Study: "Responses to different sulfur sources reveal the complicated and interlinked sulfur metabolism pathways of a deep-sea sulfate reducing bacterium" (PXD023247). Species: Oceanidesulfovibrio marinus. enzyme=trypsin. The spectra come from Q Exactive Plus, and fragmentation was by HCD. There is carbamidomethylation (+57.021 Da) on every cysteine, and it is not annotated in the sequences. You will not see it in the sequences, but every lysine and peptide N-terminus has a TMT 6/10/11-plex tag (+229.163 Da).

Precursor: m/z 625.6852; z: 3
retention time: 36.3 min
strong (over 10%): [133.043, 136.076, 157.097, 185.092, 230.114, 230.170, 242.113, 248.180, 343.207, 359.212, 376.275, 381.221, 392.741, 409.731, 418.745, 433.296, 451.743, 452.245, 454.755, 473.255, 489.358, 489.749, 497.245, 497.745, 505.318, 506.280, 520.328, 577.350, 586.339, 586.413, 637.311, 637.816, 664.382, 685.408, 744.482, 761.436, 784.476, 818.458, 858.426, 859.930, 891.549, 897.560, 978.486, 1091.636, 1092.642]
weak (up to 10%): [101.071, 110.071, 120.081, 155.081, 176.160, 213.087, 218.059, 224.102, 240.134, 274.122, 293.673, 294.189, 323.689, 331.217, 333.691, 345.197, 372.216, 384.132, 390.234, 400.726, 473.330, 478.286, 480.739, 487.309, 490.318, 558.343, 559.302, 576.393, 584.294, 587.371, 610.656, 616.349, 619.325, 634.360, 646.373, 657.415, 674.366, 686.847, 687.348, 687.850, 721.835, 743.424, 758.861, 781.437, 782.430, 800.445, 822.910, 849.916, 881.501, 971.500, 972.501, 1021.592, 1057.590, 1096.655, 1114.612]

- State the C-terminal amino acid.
  K, that is, lysine.

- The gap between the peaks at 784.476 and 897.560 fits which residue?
  Observed difference: 113.084. Matching residue: leucine or isoleucine (L/I). Residue mass: 113.084.

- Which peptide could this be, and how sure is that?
  #1 DQLVVICGPSGSGK | confident, 99%

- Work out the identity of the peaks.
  {"101.07": "imm Q", "133.04": "imm C(cam)", "155.08": "internal GP", "157.10": "internal PS-CO", "185.09": "internal PS", "218.06": "internal CG", "224.10": "internal GPS-H2O", "230.17": "tag ion", "242.11": "internal GPS", "274.12": "internal IC", "323.69": "y(5)-H2O++", "345.20": "b(1)+", "372.22": "y(6)-H2O++", "376.28": "y(1)+", "381.22": "y(6)++", "400.73": "y(7)-H2O++", "409.73": "y(7)++", "433.30": "y(2)+", "473.26": "b(2)+", "480.74": "y(8)-H2O++", "489.75": "y(8)++", "520.33": "y(3)+", "558.34": "a(3)+", "577.35": "y(4)+", "586.34": "b(3)+", "646.37": "y(5)-H2O+", "657.42": "a(4)+", "664.38": "y(5)+", "685.41": "b(4)+", "743.42": "y(6)-H2O+", "761.44": "y(6)+", "784.48": "b(5)+", "800.45": "y(7)-H2O+", "818.46": "y(7)+", "897.56": "b(6)+", "978.49": "y(8)+", "1057.59": "b(7)+", "1114.61": "b(8)+"}
Probably co-isolated: EFPASLK, charge 2, m/z 625.38; its peaks: y(2)+ 489.36, b(2)+ 506.28, y(3)+ 576.39, b(4)+ 674.37, y(5)+ 744.48, y(6)+ 891.55